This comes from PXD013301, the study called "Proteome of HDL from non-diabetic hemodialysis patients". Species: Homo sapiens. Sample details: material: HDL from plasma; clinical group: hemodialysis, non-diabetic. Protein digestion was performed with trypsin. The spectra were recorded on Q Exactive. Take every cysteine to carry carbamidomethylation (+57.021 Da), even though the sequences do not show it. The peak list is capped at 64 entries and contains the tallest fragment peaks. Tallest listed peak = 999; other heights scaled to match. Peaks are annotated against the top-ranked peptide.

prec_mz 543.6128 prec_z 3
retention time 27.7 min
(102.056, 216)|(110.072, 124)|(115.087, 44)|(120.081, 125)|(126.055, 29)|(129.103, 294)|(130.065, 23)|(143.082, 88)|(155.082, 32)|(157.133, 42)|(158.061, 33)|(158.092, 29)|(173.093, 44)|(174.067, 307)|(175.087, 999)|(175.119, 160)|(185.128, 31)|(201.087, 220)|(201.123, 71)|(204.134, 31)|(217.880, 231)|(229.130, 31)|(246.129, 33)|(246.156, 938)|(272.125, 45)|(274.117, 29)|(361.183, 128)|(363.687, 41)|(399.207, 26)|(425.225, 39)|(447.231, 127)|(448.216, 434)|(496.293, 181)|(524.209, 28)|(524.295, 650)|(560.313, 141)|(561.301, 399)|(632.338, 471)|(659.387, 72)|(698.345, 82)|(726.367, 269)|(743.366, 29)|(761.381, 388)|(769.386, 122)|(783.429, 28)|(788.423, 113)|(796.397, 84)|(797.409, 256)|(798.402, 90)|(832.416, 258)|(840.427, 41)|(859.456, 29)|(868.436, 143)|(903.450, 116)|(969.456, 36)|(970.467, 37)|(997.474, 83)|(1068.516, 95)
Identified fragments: none
Putative IDs: unknown